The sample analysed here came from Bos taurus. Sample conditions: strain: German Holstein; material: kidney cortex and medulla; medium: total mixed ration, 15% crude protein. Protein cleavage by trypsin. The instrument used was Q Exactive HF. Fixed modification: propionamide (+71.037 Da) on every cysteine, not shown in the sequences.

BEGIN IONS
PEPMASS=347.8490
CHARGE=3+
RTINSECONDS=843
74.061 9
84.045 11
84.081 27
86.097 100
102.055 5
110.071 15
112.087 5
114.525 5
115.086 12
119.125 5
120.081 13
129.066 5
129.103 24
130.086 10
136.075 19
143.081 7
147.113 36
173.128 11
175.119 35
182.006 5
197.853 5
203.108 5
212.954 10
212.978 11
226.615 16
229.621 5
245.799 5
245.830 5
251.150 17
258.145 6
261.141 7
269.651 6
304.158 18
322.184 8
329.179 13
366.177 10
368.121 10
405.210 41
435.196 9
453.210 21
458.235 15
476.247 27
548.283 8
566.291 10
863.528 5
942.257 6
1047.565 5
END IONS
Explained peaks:
- 175.119: y1
- 304.158: y2
- 405.210: y3
- 203.108: y3^2
- 476.247: y4
- 251.150: b2
- 366.177: b3
- 453.210: b4
- 566.291: b5
- 458.235: y4-H2O
- 229.621: y4-H2O^2
- 435.196: b4-H2O
- 548.283: b5-H2O
- 74.061: immonium T
- 84.045: immonium E-H2O
- 86.097: immonium L/I
- 102.055: immonium E
- 110.071: immonium H
- 112.087: immonium R-NH3
Top candidate: LHDSLATER, 99%
PTMs: none
Calculated mass: 1040.5251 Da
Precursor error: +0.1 ppm
Matched intensity: 55%
Bonds covered: 7 of 8
Species: Bos taurus